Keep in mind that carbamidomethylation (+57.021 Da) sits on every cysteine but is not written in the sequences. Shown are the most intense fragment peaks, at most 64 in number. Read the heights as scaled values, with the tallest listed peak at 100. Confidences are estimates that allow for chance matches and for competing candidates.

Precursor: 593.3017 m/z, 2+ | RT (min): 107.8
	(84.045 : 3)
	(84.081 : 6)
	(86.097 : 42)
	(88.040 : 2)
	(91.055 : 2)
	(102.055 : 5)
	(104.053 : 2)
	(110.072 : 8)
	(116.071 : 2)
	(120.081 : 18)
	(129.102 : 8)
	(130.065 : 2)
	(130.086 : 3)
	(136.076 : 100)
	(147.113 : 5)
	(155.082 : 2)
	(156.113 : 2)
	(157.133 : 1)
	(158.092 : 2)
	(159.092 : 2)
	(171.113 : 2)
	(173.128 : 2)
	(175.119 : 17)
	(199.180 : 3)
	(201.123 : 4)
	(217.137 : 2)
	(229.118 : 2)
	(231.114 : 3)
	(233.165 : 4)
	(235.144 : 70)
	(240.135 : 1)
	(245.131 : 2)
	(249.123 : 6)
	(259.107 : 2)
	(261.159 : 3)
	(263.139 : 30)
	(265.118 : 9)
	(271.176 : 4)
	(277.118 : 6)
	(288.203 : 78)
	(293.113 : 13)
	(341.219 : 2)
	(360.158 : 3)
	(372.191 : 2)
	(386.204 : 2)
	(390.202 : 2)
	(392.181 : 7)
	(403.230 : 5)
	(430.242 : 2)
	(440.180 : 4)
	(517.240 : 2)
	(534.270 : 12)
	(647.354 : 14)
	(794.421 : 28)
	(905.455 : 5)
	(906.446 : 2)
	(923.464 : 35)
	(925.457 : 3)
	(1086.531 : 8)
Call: VYEFIMDLR
Confidence: about even
Other contenders: VYEFIMDIR [about even]
Mass alone cannot separate the I and L versions.
Observed mass: 1184.589 Da
Identified fragments, taking the likeliest candidate:
ion	m/z
y1	175.119
y2	288.203
y3	403.230
y4	534.270
y5	647.354
y6	794.421
y7	923.464
y8	1086.531
b2	263.139
b3	392.181
y1-NH3	158.092
y2-NH3	271.176
y3-NH3	386.204
y4-NH3	517.240
y7-H2O	905.455
y7-NH3	906.446
b2-H2O	245.131
a2	235.144
int DL-CO	201.123
int DL	229.118
int FI-CO	233.165
int EF-CO	249.123
int EF-H2O	259.107
int FI	261.159
int YE-CO	265.118
int EF	277.118
int YE	293.113
int IMD	360.158
int EFI-H2O	372.191
int EFI	390.202
int YEF	440.180
immonium E-H2O	84.045
immonium L/I	86.097
immonium D	88.040
immonium E	102.055
immonium M	104.053
immonium F	120.081
immonium Y	136.076

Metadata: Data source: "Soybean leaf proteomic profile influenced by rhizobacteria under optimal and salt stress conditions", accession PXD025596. Organism of origin: Glycine max. Leaf protein extracted with a plant total protein kit after methanol/acetone washes, tryptic digestion, shotgun LC-MS/MS on Orbitrap, Mascot search against soybean RefSeq. The sample: material: leaf; setting: growth chamber, vermiculite; time: 28 days after planting. Proteins were subjected to digestion with trypsin. Run on Q Exactive HF.